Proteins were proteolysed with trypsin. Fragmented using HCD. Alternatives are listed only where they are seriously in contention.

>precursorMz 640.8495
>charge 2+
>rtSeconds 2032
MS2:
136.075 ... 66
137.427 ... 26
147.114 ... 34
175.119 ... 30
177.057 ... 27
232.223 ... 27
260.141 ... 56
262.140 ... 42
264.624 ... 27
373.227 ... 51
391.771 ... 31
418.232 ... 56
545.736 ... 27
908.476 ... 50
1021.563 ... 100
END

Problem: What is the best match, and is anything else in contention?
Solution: MKLYDVLGVDK
How sure: 99%
Could also be: none in contention

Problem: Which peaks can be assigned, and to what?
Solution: {"y1": 147.114, "y2": 262.140, "y4": 418.232, "y8": 908.476, "y9": 1021.563, "b2": 260.141, "b3": 373.227, "imm Y": 136.075}

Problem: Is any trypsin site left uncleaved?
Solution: 1 left uncut: after K2.